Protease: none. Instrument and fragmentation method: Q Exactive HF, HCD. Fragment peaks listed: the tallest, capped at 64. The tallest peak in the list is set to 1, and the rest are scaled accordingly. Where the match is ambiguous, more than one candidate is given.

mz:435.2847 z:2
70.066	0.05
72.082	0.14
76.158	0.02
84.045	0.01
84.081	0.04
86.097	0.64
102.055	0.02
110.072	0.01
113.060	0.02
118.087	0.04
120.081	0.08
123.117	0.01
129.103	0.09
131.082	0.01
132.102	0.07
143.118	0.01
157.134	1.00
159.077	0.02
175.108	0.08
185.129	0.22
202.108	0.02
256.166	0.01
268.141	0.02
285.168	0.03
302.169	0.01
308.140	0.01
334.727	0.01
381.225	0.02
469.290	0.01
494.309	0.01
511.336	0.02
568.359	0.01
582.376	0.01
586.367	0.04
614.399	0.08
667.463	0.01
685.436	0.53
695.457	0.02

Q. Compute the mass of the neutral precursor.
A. That works out to 868.555 Da: (m/z − 1.00728) × 2.

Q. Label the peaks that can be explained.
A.
m/z 118.09: y1
m/z 175.11: y2
m/z 614.40: y6
m/z 685.44: y7
m/z 185.13: b2
m/z 256.17: b3
m/z 469.29: b5
m/z 582.38: b6
m/z 695.46: b7
m/z 157.13: a2
m/z 667.46: a7
m/z 285.17: int. AGR
m/z 72.08: imm(V)
m/z 86.10: imm(L/I)

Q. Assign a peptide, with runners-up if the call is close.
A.
- AIAGRLLGV | 99%

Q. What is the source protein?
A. H(+)/Cl(-) exchange transporter 5 (CLCN5, P51795), residues 533 to 541.

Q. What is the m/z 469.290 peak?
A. m/z 469.290 represents b5, namely the first 5 residues (AIAGR), charge 1+.